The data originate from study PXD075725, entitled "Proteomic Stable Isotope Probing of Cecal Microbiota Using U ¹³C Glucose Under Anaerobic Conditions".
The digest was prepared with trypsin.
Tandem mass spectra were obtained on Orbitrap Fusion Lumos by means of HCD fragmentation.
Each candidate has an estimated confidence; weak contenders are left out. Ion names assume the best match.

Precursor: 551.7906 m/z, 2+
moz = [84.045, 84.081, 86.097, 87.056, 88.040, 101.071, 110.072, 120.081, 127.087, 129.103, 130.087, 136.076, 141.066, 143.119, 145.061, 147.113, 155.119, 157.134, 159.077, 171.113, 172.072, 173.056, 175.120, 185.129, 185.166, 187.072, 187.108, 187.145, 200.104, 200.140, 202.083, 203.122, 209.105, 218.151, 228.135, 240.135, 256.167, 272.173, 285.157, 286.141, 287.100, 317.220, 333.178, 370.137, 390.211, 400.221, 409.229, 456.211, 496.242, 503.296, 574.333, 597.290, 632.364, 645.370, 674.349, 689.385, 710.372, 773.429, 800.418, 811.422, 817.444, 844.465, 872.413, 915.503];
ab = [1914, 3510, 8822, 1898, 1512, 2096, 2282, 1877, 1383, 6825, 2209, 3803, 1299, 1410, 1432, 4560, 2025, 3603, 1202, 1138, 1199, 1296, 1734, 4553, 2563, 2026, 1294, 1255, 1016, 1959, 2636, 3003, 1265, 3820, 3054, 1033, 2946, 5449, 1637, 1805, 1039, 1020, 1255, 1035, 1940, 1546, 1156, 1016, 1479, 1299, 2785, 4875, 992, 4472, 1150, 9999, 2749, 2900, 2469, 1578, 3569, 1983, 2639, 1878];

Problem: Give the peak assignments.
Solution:
  147.113 y1 +K
  317.220 y3 +AV
  632.364 y6 +SVE
  689.385 y7 +G
  817.444 y8 +Q
  409.229 y8++
  187.072 b2 +AD
  286.141 b3 +V
  129.103 y1-H2O
  130.087 y1-NH3
  800.418 y8-NH3
  400.221 y8-H2O++
  159.077 a2
  285.157 VQG internal
  84.045 Imm-E-H2O
  84.081 Imm-K-NH3
  88.040 Imm-D
  101.071 Imm-Q

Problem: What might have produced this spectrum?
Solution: ADVQGSVEAVK
Certainty: good, 95%

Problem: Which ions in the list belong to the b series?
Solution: b2 and b3.

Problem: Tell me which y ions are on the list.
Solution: y1, y3, y6, y7 and y8.